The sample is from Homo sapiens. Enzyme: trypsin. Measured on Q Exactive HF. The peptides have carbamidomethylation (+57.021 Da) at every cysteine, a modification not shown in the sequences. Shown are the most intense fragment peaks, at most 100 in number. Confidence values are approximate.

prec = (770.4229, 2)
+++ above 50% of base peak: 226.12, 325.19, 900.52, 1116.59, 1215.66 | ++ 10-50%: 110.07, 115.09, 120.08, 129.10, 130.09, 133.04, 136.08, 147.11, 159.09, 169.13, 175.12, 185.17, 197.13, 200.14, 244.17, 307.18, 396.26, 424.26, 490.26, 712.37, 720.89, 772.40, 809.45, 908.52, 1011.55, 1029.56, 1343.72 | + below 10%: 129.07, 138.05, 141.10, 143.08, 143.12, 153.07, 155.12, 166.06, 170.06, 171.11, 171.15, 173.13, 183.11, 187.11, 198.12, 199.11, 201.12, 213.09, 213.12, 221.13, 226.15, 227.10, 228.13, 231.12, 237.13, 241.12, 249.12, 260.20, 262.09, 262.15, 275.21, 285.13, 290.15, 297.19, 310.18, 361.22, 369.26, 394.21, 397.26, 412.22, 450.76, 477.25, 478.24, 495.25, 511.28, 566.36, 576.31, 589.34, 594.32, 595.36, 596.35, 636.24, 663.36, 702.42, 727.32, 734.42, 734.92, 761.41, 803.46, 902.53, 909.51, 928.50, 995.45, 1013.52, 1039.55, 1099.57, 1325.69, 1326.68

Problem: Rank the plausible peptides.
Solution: VPQVST(+27.99)PTLVEVSR (prob. 90%)

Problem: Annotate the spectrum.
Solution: [(175.12, "y1"), (262.15, "y2"), (361.22, "y3"), (490.26, "y4"), (589.34, "y5"), (702.42, "y6"), (803.46, "y7"), (900.52, "y8"), (450.76, "y8^2"), (1029.56, "y9"), (1116.59, "y10"), (1215.66, "y11"), (1343.72, "y12"), (720.89, "y13^2"), (197.13, "b2"), (325.19, "b3"), (424.26, "b4"), (511.28, "b5"), (1011.55, "y9-H2O"), (1099.57, "y10-NH3"), (1325.69, "y12-H2O"), (1326.68, "y12-NH3"), (663.36, "y12-H2O^2"), (712.37, "y13-NH3^2"), (307.18, "b3-H2O"), (169.13, "a2"), (297.19, "a3"), (396.26, "a4"), (761.41, "parent-H2O^2"), (171.11, "PT-CO internal"), (187.11, "VS internal"), (198.12, "PQ-CO internal"), (199.11, "PT internal"), (200.14, "QV-CO internal"), (226.12, "PQ internal"), (227.10, "T(+27.99)P internal"), (228.13, "QV internal"), (412.22, "PQVS internal")]

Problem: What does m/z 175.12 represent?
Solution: The ion observed at m/z 175.12 is y1. It represents the last residue (R), charge 1+.

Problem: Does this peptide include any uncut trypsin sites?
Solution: No, none.

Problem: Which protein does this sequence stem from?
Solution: Albumin (ALB, P02768), residues 439 to 452 (not unique: other genes encoding it, 1).

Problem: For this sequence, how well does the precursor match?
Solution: Expected m/z 770.4225; deviation +0.5 ppm.